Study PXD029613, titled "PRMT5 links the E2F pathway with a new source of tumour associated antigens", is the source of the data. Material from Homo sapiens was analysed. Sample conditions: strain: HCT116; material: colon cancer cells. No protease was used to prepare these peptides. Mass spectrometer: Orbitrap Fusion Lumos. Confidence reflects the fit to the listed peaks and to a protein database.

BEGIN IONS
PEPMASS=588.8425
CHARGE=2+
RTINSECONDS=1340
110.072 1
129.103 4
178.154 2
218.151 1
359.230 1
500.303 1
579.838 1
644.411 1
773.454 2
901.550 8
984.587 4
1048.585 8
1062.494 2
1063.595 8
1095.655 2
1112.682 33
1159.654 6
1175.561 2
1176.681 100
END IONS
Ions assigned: [(579.838, "p-H2O++"), (644.411, "y5+"), (773.454, "y6+"), (901.550, "y7+"), (984.587, "y8-CH4SO+"), (1048.585, "y8+"), (1176.681, "p+")]
Assignment: KM[Oxidation]KEKVERI
P(correct): 0.90
Calculated mass: 1175.6696 Da
Precursor mass error: +0.7 ppm
Matched intensity: 65%
Bonds covered: 4 of 8
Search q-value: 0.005
Protein match: T-complex protein 1 subunit beta (CCT2, P78371)
Neutral mass: 1175.670 Da